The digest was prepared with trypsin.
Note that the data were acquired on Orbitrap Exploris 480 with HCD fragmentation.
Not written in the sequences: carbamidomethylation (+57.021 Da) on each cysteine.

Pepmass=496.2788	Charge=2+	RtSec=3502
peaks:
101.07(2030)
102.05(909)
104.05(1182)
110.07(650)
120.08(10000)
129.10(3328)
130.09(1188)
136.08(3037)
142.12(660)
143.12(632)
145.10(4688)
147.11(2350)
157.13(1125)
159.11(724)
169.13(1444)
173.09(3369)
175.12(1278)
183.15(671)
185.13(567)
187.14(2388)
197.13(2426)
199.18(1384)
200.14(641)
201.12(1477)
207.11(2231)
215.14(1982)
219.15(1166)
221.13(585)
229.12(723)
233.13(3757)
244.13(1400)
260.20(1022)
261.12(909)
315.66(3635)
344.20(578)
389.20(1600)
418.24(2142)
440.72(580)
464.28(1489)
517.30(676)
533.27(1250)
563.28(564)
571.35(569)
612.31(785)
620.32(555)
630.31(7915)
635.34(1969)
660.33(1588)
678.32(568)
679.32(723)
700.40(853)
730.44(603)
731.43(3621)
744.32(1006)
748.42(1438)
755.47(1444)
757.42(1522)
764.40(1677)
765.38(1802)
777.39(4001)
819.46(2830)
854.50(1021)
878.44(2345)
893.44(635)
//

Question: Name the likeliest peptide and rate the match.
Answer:
#1 TAAILM[Oxidation]DIK: 99%

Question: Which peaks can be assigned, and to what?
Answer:
m/z 145.10: a_2
m/z 173.09: b_2
m/z 129.10: y_1-18
m/z 819.46: y_7
m/z 147.11: y_1
m/z 635.34: y_5
m/z 464.28: parent-64(2+)
m/z 755.47: y_7-64
m/z 748.42: y_6
m/z 244.13: b_3
m/z 130.09: y_1-17
m/z 104.05: imm. M
m/z 260.20: y_2
m/z 571.35: y_5-64

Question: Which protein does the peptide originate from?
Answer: Response regulator (DWW10_07370, A0A412YCX8, Bacteroides intestinalis), residues 57 to 65; number of other genes with the same peptide: 3.

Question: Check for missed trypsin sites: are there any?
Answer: No site was missed.